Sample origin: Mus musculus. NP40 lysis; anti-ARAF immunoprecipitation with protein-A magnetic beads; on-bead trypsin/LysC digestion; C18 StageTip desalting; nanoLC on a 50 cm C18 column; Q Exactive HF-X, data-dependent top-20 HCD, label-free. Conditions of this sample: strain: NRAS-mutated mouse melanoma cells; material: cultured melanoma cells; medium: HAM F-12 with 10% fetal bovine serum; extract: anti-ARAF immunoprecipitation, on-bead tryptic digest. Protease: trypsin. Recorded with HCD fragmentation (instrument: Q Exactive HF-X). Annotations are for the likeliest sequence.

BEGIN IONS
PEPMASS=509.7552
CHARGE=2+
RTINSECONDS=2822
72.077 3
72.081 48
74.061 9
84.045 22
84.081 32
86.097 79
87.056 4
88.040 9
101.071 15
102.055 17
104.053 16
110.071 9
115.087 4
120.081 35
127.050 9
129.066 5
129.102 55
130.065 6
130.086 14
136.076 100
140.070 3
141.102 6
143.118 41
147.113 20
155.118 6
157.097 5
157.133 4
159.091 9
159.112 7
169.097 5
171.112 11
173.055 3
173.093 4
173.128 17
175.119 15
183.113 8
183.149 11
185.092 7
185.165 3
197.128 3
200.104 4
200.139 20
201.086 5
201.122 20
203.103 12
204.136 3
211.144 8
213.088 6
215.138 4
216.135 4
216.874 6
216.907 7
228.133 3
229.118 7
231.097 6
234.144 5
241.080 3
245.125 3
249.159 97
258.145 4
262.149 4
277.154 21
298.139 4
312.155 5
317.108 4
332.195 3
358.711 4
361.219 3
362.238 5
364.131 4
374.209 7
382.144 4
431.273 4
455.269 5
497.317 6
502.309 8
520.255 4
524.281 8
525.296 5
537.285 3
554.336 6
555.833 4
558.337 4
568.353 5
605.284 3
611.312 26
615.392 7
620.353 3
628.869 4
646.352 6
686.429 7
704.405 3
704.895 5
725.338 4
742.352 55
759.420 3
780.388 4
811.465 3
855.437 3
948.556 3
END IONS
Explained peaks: 175.119 y1, 262.149 y2, 361.219 y3, 524.281 y4, 611.312 y5, 742.352 y6, 855.437 y7, 277.154 b2, 245.125 y2-NH3, 249.159 a2, 364.131 internal MSY-H2O, 382.144 internal MSY, 72.081 imm V, 86.097 imm L/I, 104.053 imm M, 136.076 imm Y
Peptide candidates:
1. YIMSYVSR (99%)
Precursor error: +0.5 ppm
Measured neutral mass: 1017.496 Da